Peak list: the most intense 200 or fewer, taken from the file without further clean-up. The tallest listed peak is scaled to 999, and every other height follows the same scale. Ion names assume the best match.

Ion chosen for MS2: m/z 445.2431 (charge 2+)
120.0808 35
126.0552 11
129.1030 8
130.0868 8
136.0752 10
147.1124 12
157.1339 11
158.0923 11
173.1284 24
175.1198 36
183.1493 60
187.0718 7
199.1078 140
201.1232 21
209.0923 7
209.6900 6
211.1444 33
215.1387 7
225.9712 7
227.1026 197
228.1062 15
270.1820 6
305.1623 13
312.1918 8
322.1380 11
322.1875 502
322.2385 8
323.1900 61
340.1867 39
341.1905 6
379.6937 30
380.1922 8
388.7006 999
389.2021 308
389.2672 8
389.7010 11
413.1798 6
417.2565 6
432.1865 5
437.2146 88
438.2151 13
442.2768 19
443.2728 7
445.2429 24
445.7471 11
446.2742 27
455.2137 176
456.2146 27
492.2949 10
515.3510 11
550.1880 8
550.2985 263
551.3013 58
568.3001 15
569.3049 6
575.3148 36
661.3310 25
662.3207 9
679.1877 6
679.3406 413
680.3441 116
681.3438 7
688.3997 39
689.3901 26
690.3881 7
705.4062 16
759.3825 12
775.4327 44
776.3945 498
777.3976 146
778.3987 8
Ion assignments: 175.12 y1 +R, 322.19 y2 +F, 437.21 y3 +D, 550.30 y4 +I, 679.34 y5 +E, 776.39 y6 +P, 388.70 y6^2, 211.14 b2 +IP, 340.19 b3 +E, 568.30 b5 +ID, 158.09 y1-NH3, 305.16 y2-NH3, 661.33 y5-H2O, 662.32 y5-NH3, 379.69 y6-H2O^2, 183.15 a2, 312.19 a3, 445.24 parent^2, 199.11 int(PE-CO), 209.09 int(PE-H2O), 227.10 int(PE), 455.21 int(PEID), 120.08 immonium F, 228.11 int(PE)+i, 323.19 y2+i, 341.19 b3+i, 380.19 y6-H2O^2+i, 389.20 y6^2+i, 389.70 y6^2+2i, 438.22 y3+i, 445.75 parent^2+i, 456.21 int(PEID)+i, 551.30 y4+i, 569.30 b5+i, 680.34 y5+i, 681.34 y5+2i, 777.40 y6+i, 778.40 y6+2i
ID: IPEIDFR (prob. 0.99)
Modifications: none; Calculated monoisotopic mass: 888.4705 Da; Bond coverage: 6 of 6; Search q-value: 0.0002

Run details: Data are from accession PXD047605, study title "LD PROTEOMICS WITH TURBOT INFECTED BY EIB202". Sample from Scophthalmus maximus. The sample: material: liver lipid droplets; time: 48 hours post-injection; treatment: PBS injection (control). Digestion protease: trypsin. Precursors were fragmented using HCD; instrument: Q Exactive HF.